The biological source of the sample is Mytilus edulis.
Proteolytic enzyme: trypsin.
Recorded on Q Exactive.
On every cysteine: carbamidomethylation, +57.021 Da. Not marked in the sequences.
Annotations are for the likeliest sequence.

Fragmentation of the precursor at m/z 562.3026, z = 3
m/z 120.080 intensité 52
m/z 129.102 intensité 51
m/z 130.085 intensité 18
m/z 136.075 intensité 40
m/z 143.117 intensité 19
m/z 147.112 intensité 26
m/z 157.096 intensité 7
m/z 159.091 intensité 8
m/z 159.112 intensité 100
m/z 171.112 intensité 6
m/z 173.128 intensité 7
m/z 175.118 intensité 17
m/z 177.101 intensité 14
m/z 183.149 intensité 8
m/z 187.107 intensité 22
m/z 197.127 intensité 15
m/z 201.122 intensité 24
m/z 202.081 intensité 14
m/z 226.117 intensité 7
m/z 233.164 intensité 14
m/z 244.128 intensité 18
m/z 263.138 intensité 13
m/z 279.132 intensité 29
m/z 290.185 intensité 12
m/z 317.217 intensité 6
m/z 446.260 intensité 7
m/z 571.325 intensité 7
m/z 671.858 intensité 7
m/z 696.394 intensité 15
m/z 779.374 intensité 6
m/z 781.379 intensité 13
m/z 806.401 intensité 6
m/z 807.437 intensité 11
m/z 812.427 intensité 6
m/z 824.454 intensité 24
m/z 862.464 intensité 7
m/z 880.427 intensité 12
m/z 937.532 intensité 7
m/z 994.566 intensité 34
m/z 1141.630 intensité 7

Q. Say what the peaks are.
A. 147.112 is y(1); 317.217 is y(3); 159.112 is y(3) 2+; 446.260 is y(4); 696.394 is y(6); 824.454 is y(7); 937.532 is y(8); 994.566 is y(9); 1141.630 is y(10); 571.325 is y(10) 2+; 671.858 is y(12) 2+; 187.107 is b(2); 244.128 is b(3); 129.102 is y(1)-H2O; 130.085 is y(1)-NH3; 807.437 is y(7)-NH3; 226.117 is b(3)-H2O; 143.117 is GI-CO internal; 157.096 is VG internal; 171.112 is GI internal; 202.081 is SN internal; 120.080 is imm(F)

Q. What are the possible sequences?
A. {"SVGVSNFGIQHLEGIK": "99%"}

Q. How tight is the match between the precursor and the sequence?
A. Since the calculated m/z is 562.3054, the error works out to -5.0 ppm.

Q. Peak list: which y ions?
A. y1, y3, y4, y6, y7, y8, y9, y10 and y12.

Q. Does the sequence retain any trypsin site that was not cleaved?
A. No site was missed.

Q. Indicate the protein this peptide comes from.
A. NADP-dependent oxidoreductase domain-containing protein (MEDL_53667, A0A8S3U6I8), residues 74 to 89; number of other genes with the same peptide: 2.